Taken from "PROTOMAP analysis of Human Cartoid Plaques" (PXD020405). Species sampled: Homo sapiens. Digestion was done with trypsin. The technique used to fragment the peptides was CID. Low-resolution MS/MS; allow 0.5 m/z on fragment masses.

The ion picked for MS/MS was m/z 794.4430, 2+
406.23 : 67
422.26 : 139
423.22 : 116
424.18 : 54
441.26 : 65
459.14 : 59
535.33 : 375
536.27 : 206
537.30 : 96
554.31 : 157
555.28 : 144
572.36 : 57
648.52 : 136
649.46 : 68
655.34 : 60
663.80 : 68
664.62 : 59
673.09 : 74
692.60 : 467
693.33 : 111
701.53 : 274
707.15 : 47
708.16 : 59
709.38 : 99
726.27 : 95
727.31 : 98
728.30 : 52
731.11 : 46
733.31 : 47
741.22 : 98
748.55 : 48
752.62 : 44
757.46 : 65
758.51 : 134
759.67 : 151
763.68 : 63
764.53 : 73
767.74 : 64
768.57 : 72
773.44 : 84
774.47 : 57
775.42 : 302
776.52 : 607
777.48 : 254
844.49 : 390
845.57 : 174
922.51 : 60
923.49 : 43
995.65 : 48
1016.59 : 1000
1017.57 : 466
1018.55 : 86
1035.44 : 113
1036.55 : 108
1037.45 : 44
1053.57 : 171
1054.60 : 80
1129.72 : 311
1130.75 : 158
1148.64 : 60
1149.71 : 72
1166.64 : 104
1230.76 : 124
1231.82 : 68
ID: SVGNTID(+57.02)PVILFQK
Confidence in the match: probable
Runners-up: none found
Mods: carbamidomethylation on D7 | Molecular formula: C72H118N18O22 | Calculated mass: 1586.8668 Da | Share of listed intensity explained: 58% | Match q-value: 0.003 | Taxon: Homo sapiens | Order taken from the database: S1-V2, P8-V9, F12-K14
Assignments:
y(3)+	422.26
y(4)+	535.33
y(5)+	648.52
y(7)+	844.49
y(8)+	1016.59
y(9)+	1129.72
y(10)+	1230.76
y(11)++	673.09
y(12)++	701.53
b(5)+	459.14
b(6)+	572.36
b(10)+	1053.57
b(11)+	1166.64
y(12)-H2O++	692.60
b(5)-H2O+	441.26
b(6)-H2O+	554.31
b(7)-H2O+	726.27
b(7)-NH3+	727.31
b(9)-H2O+	922.51
b(11)-H2O+	1148.64
b(11)-NH3+	1149.71
y(5)+ iso1	649.46
b(7)-NH3+ iso1	728.30
y(7)+ iso1	845.57
y(8)+ iso1	1017.57
b(10)+ iso1	1054.60
y(9)+ iso1	1130.75
y(10)+ iso1	1231.82